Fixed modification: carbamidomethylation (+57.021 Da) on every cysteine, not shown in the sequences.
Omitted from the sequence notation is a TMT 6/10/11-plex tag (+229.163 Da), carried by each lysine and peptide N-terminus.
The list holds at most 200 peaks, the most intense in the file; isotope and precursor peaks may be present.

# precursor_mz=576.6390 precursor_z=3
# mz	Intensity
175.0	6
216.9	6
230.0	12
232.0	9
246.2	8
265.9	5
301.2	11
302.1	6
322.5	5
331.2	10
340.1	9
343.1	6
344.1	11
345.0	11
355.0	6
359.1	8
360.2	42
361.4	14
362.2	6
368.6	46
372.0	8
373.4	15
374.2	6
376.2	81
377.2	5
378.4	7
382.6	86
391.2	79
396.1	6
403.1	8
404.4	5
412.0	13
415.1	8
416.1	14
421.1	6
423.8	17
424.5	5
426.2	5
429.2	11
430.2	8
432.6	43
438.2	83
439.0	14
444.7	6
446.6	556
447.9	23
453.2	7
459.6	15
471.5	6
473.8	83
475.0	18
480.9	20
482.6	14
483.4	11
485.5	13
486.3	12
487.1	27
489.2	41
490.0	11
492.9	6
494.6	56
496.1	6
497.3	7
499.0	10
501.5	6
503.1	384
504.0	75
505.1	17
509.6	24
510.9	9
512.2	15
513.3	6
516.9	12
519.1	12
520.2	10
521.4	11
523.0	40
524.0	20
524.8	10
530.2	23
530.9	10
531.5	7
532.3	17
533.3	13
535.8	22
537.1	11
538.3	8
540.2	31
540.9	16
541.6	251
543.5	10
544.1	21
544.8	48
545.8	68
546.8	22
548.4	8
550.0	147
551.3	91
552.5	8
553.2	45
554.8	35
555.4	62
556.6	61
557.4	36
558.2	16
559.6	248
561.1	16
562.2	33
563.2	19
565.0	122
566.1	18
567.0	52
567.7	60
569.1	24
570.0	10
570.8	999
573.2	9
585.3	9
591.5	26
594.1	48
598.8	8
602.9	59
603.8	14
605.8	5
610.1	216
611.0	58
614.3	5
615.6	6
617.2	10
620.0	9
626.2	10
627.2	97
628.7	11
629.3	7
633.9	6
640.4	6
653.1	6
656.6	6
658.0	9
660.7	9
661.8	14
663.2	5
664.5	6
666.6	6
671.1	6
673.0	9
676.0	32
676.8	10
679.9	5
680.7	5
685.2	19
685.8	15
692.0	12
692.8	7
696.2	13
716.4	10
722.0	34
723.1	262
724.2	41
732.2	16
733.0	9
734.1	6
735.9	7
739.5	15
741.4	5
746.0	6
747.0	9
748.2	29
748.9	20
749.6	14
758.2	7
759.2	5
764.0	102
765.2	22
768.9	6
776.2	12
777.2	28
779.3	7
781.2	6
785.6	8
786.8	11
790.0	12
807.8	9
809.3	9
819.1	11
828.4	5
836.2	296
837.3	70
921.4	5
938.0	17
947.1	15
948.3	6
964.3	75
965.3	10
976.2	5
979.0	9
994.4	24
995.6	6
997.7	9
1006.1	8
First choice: EGPNHQLISYQGR
Chance of being right: 0.99
Chemical formula: C72[13C]4H119N22[15N]O23
Monoisotopic mass: 1726.8954 Da
Mass error: -0.1 ppm
Intensity explained: 52%
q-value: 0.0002
From protein: Semaphorin-3C (Sema3c, Q62181)
Residues: 357-369
Protein's organism: Mus musculus
Observed mass: 1726.895 Da
Residues the ladder does not order: E1-N4, Y10-Q11
Fragment matches:
523.0 → y4
610.1 → y5
723.1 → y6
836.2 → y7
964.3 → y8
551.3 → y9(2+)
627.2 → b4
764.0 → b5
382.6 → b5(2+)
446.6 → b6(2+)
503.1 → b7(2+)
559.6 → b8(2+)
748.9 → b11(2+)
777.2 → b12(2+)
473.8 → y8-H2O(2+)
570.8 → parent-H2O(3+)
611.0 → y5 13C
724.2 → y6 13C
837.3 → y7 13C
965.3 → y8 13C

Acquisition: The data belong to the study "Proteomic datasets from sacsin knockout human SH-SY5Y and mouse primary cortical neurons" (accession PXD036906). Sample source (organism): Mus musculus. Proteolytic enzyme: trypsin. Fragmentation | CID. Low-resolution MS/MS; allow 0.5 m/z on fragment masses.